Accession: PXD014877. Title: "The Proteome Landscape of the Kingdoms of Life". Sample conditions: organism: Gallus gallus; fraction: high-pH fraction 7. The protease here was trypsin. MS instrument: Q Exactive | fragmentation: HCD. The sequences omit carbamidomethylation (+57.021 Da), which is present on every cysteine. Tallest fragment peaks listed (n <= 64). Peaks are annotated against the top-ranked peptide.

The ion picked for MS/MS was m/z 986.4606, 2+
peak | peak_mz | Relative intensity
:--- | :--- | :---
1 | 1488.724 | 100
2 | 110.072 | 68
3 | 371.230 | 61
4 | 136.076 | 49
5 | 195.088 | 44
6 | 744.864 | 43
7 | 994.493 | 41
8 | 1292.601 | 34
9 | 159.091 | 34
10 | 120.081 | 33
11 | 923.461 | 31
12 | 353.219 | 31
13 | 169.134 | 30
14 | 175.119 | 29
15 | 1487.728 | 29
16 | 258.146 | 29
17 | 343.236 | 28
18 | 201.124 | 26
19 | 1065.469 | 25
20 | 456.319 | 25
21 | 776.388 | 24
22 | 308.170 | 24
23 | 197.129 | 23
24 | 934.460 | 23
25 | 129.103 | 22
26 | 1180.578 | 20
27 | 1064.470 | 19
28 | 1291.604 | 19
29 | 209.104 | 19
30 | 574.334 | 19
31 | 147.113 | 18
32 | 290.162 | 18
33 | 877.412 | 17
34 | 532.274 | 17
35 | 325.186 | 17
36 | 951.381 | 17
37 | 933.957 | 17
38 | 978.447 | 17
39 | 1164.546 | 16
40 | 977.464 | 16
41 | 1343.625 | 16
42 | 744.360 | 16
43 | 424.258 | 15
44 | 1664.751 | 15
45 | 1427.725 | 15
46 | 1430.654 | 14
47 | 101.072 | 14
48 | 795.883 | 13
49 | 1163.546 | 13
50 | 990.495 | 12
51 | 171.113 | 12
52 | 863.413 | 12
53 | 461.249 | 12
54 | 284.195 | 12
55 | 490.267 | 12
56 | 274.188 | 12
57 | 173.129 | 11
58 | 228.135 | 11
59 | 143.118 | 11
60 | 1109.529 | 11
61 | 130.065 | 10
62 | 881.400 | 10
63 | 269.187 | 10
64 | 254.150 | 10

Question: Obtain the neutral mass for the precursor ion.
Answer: 1970.907 Da, the result of (m/z minus 1.00728) times 2.

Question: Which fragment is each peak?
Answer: 175.119 is y1 +R; 274.188 is y2 +V; 532.274 is y4 +EE; 881.400 is y7 +FSD; 994.493 is y8 +I; 1109.529 is y9 +D; 1343.625 is y11 +SF; 1430.654 is y12 +S; 1664.751 is y14 +SF; 195.088 is b2 +HG; 308.170 is b3 +I; 863.413 is b8; 978.447 is b9 +D; 290.162 is b3-H2O; 977.464 is p-H2O++; 258.146 is int GIS; 110.072 is immonium H; 120.081 is immonium F

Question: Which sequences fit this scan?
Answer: {"HGISFSSFDIFSDEEVR": "secure"}